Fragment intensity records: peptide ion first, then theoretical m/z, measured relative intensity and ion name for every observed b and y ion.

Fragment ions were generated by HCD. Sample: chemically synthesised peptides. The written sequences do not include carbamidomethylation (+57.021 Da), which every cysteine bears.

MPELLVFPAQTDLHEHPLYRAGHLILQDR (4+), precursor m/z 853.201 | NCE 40
BEGIN PEAKS
175.12:97 "y1"
229.10:24 "b2"
290.15:6 "y2"
358.14:100 "b3"
418.20:5 "y3"
471.23:26 "b4"
511.79:3 "y9++"
531.29:9 "y4"
584.31:12 "b5"
589.84:2 "y10++"
644.37:8 "y5"
652.35:5 "y16+++"
671.37:6 "y11++"
683.38:4 "b6"
690.04:1 "y17+++"
727.91:6 "y12++"
728.39:5 "y18+++"
757.46:7 "y6"
762.07:4 "y19+++"
776.44:48 "y13++"
804.76:2 "y20+++"
828.43:6 "y21+++"
830.45:2 "b7"
844.97:47 "y14++"
860.79:11 "y22+++"
894.52:4 "y7"
909.49:25 "y15++"
951.54:6 "y8"
960.51:2 "b25+++"
978.02:24 "y16++"
1022.57:14 "y9"
1034.56:28 "y17++"
1092.08:10 "y18++"
1093.59:4 "y28+++"
1142.60:14 "y19++"
1206.63:5 "y20++"
1242.15:7 "y21++"
1290.68:11 "y22++"
1364.21:2 "y23++"
END PEAKS

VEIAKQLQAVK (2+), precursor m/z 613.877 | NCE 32
BEGIN PEAKS
147.11:31 "y1"
229.12:100 "b2"
246.18:15 "y2"
317.22:13 "y3"
342.20:26 "b3"
391.74:1 "b7++"
407.76:11 "y7++"
413.24:10 "b4"
443.28:17 "y8++"
445.28:10 "y4"
455.77:7 "b8++"
491.29:8 "b9++"
499.82:54 "y9++"
540.82:1 "b10++"
541.33:3 "b5"
558.36:15 "y5"
564.34:32 "y10++"
669.39:14 "b6"
686.42:29 "y6"
782.48:6 "b7"
814.51:33 "y7"
885.55:49 "y8"
910.54:4 "b8"
981.57:14 "b9"
998.64:29 "y9"
1080.64:5 "b10"
1127.68:4 "y10"
END PEAKS

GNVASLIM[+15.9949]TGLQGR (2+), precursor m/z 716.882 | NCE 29
BEGIN PEAKS
172.07:81 "b2"
175.12:7 "y1"
232.14:36 "y2"
271.14:96 "b3"
342.18:27 "b4"
360.20:21 "y3"
389.70:1 "y7++"
429.21:15 "b5"
446.24:8 "y8++"
473.28:12 "y4"
502.78:5 "y9++"
530.30:41 "y5"
542.29:19 "b6"
546.30:5 "y10++"
581.82:6 "y11++"
631.35:60 "y12++"
631.35:60 "y6"
655.38:7 "b7"
688.37:1 "y13++"
778.39:98 "y7"
802.41:4 "b8"
891.47:100 "y8"
903.46:2 "b9"
960.48:2 "b10"
1004.56:41 "y9"
1073.57:10 "b11"
1091.59:96 "y10"
1162.62:52 "y11"
1201.62:1 "b12"
1261.69:3 "y12"
END PEAKS

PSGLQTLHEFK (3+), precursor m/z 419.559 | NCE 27
BEGIN PEAKS
147.11:21 "y1"
185.09:16 "b2"
242.11:3 "b3"
280.64:14 "y4++"
294.18:31 "y2"
337.19:6 "y5++"
355.20:10 "b4"
387.71:14 "y6++"
417.73:9 "b8++"
423.22:13 "y3"
451.74:13 "y7++"
482.25:26 "b9++"
483.26:16 "b5"
508.28:11 "y8++"
536.79:38 "y9++"
555.78:6 "b10++"
560.28:43 "y4"
580.31:100 "y10++"
584.30:10 "b6"
673.37:15 "y5"
697.39:4 "b7"
774.41:25 "y6"
902.47:11 "y7"
END PEAKS

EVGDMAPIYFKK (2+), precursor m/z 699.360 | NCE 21
BEGIN PEAKS
147.11:12 "y1"
229.12:40 "b2"
275.21:7 "y2"
401.17:14 "b4"
422.28:7 "y3"
499.28:23 "y8++"
532.21:11 "b5"
585.30:83 "y10++"
603.24:24 "b6"
634.84:48 "y11++"
795.48:100 "y6"
866.51:48 "y7"
997.55:43 "y8"
1123.51:9 "b10"
1169.60:83 "y10"
END PEAKS